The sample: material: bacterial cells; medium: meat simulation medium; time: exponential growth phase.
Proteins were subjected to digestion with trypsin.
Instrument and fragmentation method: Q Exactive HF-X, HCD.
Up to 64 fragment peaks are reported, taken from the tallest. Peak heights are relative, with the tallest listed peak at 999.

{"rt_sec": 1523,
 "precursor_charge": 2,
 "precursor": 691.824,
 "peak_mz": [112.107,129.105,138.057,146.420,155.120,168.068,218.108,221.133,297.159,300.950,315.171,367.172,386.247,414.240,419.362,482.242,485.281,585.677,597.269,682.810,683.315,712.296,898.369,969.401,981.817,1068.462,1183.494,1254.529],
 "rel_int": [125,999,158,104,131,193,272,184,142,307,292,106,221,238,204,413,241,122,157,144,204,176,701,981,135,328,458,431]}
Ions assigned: y9 969.40; y8 898.37; y11 1183.49; y12 1254.53; y4 482.24; y10 1068.46; b3 315.17; b5 485.28; b4 414.24; a4 386.25; p-NH3 2+ 683.32; y6 712.30; y5 597.27; p-H2O 2+ 682.81; b3-H2O 297.16
Possible peptides:
  KADVAGEDDYSGR - confident
Modified residues: none
Chemical formula: C56H87N17O24
Share of listed intensity explained: 63%
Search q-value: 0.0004
Protein match: Thioredoxin reductase (trxB, A0A1D2LGG2)
Protein positions: 119-131
Taxon: Brochothrix thermosphacta
Measured neutral mass: 1381.633 Da
Residues the ladder does not order: G6-E7, Y10-R13